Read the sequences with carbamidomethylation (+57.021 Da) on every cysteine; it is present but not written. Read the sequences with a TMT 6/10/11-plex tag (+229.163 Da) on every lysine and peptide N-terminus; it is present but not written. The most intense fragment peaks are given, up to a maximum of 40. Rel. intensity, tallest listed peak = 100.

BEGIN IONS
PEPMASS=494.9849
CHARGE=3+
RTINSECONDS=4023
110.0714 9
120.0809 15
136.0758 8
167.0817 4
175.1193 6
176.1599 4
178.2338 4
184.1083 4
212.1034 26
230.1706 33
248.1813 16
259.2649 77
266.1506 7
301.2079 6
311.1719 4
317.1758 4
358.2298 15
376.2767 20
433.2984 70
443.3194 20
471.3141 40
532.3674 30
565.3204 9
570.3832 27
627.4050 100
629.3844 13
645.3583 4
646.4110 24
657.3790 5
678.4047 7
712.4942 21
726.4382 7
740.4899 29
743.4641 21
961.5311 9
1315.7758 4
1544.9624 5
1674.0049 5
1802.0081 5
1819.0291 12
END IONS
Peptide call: AGIVGLPNVGK (confidence 0.99)
Modifications: only the fixed ones
Theoretical neutral mass: 1481.9335 Da
Intensity explained: 70%
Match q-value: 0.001
Source protein: Ribosome-binding ATPase YchF (ychF, P37518)
Protein positions: 5-15
Protein's organism: Bacillus subtilis
Measured neutral mass: 1481.933 Da
Peak identities: internal PN-28 184.1083, internal PN 212.1034, intact tag 230.1706, b1 301.2079, internal PNV 311.1719, b2 358.2298, y1 376.2767, y2 433.2984, a3 443.3194, b3 471.3141, y3 532.3674, b4 570.3832, b5 627.4050, y4-17 629.3844, y4 646.4110, a6 712.4942, y5-17 726.4382, b6 740.4899, y5 743.4641

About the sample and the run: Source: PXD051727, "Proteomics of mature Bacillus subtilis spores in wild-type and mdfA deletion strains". Sample origin: Bacillus subtilis PY79. Sample details: strain: PY79; material: mature spores; extract: high pH reversed-phase peptide fraction; fraction: 7. Digestion: trypsin. Instrument of acquisition: Orbitrap Fusion.